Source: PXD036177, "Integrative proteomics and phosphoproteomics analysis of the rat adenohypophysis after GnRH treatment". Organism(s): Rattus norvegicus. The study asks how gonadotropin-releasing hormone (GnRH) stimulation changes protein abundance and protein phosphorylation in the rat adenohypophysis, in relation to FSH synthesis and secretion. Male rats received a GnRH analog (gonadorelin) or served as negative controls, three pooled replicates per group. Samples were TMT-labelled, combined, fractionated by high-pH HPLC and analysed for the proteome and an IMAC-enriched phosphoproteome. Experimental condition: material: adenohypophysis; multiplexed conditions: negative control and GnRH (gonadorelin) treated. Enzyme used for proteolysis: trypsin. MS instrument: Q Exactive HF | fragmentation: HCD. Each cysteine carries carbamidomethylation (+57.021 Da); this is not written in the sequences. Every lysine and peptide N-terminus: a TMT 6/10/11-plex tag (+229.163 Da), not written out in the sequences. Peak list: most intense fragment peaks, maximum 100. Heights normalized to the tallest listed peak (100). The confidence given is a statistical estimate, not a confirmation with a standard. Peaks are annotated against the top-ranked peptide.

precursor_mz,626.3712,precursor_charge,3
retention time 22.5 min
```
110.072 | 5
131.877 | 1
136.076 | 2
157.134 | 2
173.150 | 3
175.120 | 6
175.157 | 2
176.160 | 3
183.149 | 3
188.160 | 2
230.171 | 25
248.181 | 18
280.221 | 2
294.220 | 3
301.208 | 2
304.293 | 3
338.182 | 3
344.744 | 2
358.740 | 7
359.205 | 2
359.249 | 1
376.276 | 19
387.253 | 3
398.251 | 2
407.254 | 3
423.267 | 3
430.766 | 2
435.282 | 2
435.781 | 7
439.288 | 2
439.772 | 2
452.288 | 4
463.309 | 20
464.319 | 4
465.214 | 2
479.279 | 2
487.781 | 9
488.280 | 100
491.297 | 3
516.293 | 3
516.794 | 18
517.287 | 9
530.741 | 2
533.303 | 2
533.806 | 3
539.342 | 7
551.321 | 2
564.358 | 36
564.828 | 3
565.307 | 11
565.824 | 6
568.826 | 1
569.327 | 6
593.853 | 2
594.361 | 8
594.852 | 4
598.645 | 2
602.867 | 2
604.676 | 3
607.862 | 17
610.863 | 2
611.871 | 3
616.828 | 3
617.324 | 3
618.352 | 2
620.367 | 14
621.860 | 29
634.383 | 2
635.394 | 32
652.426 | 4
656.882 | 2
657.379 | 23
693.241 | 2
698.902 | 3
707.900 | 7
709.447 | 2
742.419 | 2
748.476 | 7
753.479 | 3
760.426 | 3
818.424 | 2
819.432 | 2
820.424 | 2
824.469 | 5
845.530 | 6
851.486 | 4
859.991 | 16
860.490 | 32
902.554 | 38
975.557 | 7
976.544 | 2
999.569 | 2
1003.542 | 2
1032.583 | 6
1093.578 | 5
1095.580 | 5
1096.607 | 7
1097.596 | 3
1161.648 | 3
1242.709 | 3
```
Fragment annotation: 376.276 = y1 +K, 463.309 = y2 +S, 564.358 = y3 +T, 635.394 = y4 +A, 748.476 = y5 +L, 845.530 = y6 +P, 423.267 = y6^2, 902.554 = y7 +G, 1161.648 = y10 +GSD, 294.220 = b1^2 +K, 358.740 = b2^2 +E, 387.253 = b3^2 +G, 430.766 = b4^2 +S, 975.557 = b5 +D, 488.280 = b5^2, 1032.583 = b6 +G, 516.794 = b6^2, 1242.709 = b8 +PL, 621.860 = b8^2, 657.379 = b9^2 +A, 707.900 = b10^2 +T, 359.249 = y1-17, 999.569 = y8-18, 479.279 = b5-18^2, 698.902 = b10-18^2, 742.419 = b11-18^2, 620.367 = parent-18^3, 230.171 = intact tag
Leading candidate: KEGSDGPLATSK
Estimated probability: 99%
PTMs: only the fixed ones
Elemental formula: C73[13C]12H144N17[15N]3O26
Calculated mass: 1876.0874 Da
Precursor mass error: +2.3 ppm
Intensity explained: 58%
Source protein: Signal recognition particle receptor subunit alpha (Srpra, Q3KRC3)
Organism: Rattus norvegicus
Order not shown by the fragments: none